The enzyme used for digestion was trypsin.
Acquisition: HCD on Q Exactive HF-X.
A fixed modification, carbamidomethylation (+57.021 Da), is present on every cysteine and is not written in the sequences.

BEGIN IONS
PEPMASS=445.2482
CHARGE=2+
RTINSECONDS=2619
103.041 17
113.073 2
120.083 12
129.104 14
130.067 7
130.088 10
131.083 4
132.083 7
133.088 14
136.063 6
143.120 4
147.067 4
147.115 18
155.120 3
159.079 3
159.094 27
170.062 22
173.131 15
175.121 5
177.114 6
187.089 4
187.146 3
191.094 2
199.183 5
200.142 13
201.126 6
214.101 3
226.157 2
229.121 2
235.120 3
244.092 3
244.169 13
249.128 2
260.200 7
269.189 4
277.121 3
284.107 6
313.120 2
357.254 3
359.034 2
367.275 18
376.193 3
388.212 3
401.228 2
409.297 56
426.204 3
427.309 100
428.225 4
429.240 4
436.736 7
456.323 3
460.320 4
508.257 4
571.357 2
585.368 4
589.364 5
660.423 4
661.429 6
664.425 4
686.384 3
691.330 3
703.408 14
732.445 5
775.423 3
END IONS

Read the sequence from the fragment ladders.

Precursor at m/z 445.2482 and 2+, hence neutral mass 888.482 Da.

Reading from the C-terminal end, the y series starts at water plus a proton (19.018):
y1 147.115: +128.097 = K
y2 260.200: +113.085 = L/I
y4 460.320: +200.120 = tentatively L/I + S, or T + V, order unknown
y5 589.364: +129.044 = E
y6 703.408: +114.044 = N
Last y ion to MH+: 186.08 = W

From these steps alone: WNE[200.120 Da]LK. Leu and Ile weigh the same, so both are written L.

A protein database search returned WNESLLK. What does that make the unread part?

200.120 Da is SL, whose residues add up to 200.116.
The peptide's calculated mass is 888.471 Da.

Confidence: secure
Peak assignments:
147.115	y(1) +K
260.200	y(2) +L
460.320	y(4) +SL
589.364	y(5) +E
703.408	y(6) +N
129.104	y(1)-18
130.088	y(1)-17
571.357	y(5)-18
686.384	y(6)-17
284.107	b(2)-17
436.736	parent-17^2
159.094	imm. W